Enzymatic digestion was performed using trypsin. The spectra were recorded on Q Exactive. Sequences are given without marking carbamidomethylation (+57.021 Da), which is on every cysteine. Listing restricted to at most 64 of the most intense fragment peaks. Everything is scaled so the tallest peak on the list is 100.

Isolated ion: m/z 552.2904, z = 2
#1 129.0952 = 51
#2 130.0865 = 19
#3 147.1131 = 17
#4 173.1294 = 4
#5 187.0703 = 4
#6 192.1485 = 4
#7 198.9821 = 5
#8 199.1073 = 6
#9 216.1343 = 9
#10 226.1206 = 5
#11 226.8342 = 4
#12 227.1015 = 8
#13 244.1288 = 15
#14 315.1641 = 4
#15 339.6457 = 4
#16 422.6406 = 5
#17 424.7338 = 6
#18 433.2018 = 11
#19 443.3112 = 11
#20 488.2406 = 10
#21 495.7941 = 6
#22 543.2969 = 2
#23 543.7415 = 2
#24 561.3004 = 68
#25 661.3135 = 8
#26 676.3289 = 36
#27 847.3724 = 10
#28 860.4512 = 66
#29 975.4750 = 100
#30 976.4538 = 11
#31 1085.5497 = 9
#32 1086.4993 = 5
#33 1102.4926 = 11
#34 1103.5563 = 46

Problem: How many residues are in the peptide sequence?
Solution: 9 amino acid residues.

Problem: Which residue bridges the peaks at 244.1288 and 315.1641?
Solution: The residue matching the gap of 71.0353 is alanine (A), residue mass 71.0371.

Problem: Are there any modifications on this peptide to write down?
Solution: No.

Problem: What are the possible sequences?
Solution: KDALDEREK [confident]

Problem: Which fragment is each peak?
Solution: 130.0865 -> y1-NH3; 147.1131 -> y1; 187.0703 -> internal DA; 216.1343 -> a2; 226.1206 -> b2-H2O; 227.1015 -> b2-NH3; 244.1288 -> b2; 315.1641 -> b3; 488.2406 -> y8²⁺; 543.2969 -> y4-H2O; 561.3004 -> y4; 676.3289 -> y5; 860.4512 -> y7; 975.4750 -> y8